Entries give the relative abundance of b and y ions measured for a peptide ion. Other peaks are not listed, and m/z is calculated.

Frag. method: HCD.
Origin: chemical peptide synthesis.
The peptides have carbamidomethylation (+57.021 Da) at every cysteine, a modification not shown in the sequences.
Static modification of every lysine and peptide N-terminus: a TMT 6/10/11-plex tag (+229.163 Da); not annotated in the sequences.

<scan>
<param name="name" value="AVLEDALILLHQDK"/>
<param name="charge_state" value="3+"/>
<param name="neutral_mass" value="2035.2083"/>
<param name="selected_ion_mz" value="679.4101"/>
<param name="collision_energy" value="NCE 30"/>
<mz>301.207 376.276 378.714 400.276 435.256 491.798 548.340 619.361 640.400 709.434 756.420 757.429 773.464 828.466 869.504 941.551 982.588 1054.635 1167.719 1280.803</mz>
<intensity>750 2375 8623 750 2000 1625 10000 7500 1250 2625 7749 4375 1625 3250 1875 4875 1000 2500 1500 1000</intensity>
<annotation>"b1" "y1" "y4(2+)" "b2" "y5(2+)" "y6(2+)" "y7(2+)" "y3" "y9(2+)" "b11(2+)" "y4" "b5" "b12(2+)" "b6" "y5" "b7" "y6" "b8" "b9" "b10"</annotation>
</scan>

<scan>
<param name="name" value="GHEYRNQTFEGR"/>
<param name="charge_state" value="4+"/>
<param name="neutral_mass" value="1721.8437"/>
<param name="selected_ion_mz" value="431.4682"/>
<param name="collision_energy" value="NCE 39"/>
<mz>175.119 212.629 232.140 277.150 287.192 291.491 329.505 361.183 372.191 424.251 436.732 493.754 504.254 508.251 553.293 557.783 585.786 608.307 609.299 650.307</mz>
<intensity>8198 5000 10000 1300 3201 600 1500 9302 1500 7900 2200 5498 1100 7402 2300 4099 4900 1400 2000 2900</intensity>
<annotation>"y1" "b2(2+)" "y2" "b3(2+)" "b1" "b5(3+)" "b6(3+)" "y3" "b7(3+)" "b2" "b5(2+)" "b6(2+)" "y8(2+)" "y4" "b3" "b7(2+)" "y9(2+)" "b8(2+)" "y5" "y10(2+)"</annotation>
</scan>

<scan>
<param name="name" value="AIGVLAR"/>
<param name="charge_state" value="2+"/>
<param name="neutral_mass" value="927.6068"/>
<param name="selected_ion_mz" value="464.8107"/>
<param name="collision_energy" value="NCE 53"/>
<mz>175.119 246.156 258.169 301.207 359.240 414.291 458.309 471.313 515.330 570.381 628.414 683.465</mz>
<intensity>6699 900 100 5400 400 3101 200 10000 500 1600 200 100</intensity>
<annotation>"y1" "y2" "y5(2+)" "b1" "y3" "b2" "y4" "b3" "y5" "b4" "y6" "b5"</annotation>
</scan>

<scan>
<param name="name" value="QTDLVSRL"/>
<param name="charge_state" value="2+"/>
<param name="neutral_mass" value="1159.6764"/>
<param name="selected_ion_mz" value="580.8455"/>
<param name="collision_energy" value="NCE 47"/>
<mz>132.102 288.203 358.229 375.235 459.276 474.303 515.298 574.303 587.388 687.387 702.414 786.456 803.462</mz>
<intensity>700 400 2000 400 700 3799 100 10000 2000 3000 300 600 200</intensity>
<annotation>"y1" "y2" "b1" "y3" "b2" "y4" "b7(2+)" "b3" "y5" "b4" "y6" "b5" "y7"</annotation>
</scan>

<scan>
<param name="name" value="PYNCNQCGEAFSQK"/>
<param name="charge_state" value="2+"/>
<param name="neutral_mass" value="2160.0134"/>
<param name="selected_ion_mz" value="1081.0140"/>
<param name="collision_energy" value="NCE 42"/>
<mz>327.223 376.276 490.286 504.334 591.366 604.329 738.435 764.360 809.472 878.403 995.536 1006.461 1166.492 1352.556</mz>
<intensity>1000 10000 6602 3601 6499 6602 2700 2900 2900 3501 1200 1801 900 1300</intensity>
<annotation>"b1" "y1" "b2" "y2" "y3" "b3" "y4" "b4" "y5" "b5" "y7" "b6" "b7" "b9"</annotation>
</scan>

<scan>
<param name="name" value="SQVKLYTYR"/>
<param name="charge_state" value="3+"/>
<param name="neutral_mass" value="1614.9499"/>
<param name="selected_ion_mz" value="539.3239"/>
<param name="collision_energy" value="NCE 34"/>
<mz>175.119 317.202 338.182 439.230 445.261 451.297 507.839 536.821 544.329 586.355 589.371 602.293 639.895 650.385 715.377 721.426</mz>
<intensity>8999 900 600 600 1600 4900 7100 1500 600 900 7202 900 10000 1600 700 5400</intensity>
<annotation>"y1" "b1" "y2" "y3" "b2" "b4(2+)" "b5(2+)" "y6(2+)" "b3" "y7(2+)" "b6(2+)" "y4" "b7(2+)" "y8(2+)" "y5" "b8(2+)"</annotation>
</scan>

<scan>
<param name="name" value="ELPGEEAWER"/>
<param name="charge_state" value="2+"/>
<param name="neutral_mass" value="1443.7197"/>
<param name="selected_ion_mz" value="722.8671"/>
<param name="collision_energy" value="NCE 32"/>
<mz>175.119 304.162 359.213 472.297 487.222 490.241 561.278 569.350 626.371 690.321 755.414 819.363 876.385 884.456 955.493 973.437 1086.521 1141.573 1270.615</mz>
<intensity>5801 500 10000 8701 500 400 3601 300 700 1899 2300 200 1000 3301 4199 9302 3501 1300 1899</intensity>
<annotation>"y1" "y2" "b1" "b2" "y8(2+)" "y3" "y4" "b3" "b4" "y5" "b5" "y6" "y7" "b6" "b7" "y8" "y9" "b8" "b9"</annotation>
</scan>

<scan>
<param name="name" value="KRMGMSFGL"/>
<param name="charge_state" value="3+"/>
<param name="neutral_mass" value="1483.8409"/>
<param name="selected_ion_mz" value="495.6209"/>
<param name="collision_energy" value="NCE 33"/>
<mz>132.102 189.123 336.192 372.268 531.819 575.335 648.870 677.380</mz>
<intensity>5298 5801 600 200 1100 7798 5698 10000</intensity>
<annotation>"y1" "y2" "y3" "b2(2+)" "b5(2+)" "b6(2+)" "b7(2+)" "b8(2+)"</annotation>
</scan>

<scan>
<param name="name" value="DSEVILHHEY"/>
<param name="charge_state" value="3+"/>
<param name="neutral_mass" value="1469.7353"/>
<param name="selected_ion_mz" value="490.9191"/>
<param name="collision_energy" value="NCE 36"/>
<mz>182.081 345.197 349.666 432.229 448.183 512.287 561.272 585.242 660.340 698.326 773.424 811.410 886.508 1023.567</mz>
<intensity>400 600 200 1801 2900 100 10000 1200 4800 700 1400 300 1000 200</intensity>
<annotation>"y1" "b1" "y5(2+)" "b2" "y3" "b7(2+)" "b3" "y4" "b4" "y5" "b5" "y6" "b6" "b7"</annotation>
</scan>

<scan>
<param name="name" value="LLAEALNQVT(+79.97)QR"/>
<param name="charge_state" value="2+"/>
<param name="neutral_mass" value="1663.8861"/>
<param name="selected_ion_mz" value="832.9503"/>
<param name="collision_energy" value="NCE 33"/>
<mz>175.119 303.178 343.254 456.338 484.192 527.375 656.418 825.361 840.539 954.582 1009.483 1082.641 1181.709 1209.562 1322.646</mz>
<intensity>3999 10000 9102 5698 200 3401 4099 400 2700 1600 300 1801 1200 300 300</intensity>
<annotation>"y1" "y2" "b1" "b2" "y3" "b3" "b4" "y6" "b6" "b7" "y8" "b8" "b9" "y10" "y11"</annotation>
</scan>

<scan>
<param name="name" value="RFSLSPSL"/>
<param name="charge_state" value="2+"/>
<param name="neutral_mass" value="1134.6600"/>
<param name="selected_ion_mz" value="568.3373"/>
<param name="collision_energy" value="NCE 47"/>
<mz>132.102 219.134 316.187 367.232 386.271 403.219 410.748 459.274 502.790 533.340 603.335 620.372 733.456 820.488 917.541</mz>
<intensity>1500 3701 3000 1000 3000 400 1899 900 400 700 10000 2500 1500 900 300</intensity>
<annotation>"y1" "y2" "y3" "b4(2+)" "b1" "y4" "b5(2+)" "b6(2+)" "b7(2+)" "b2" "y6" "b3" "b4" "b5" "b6"</annotation>
</scan>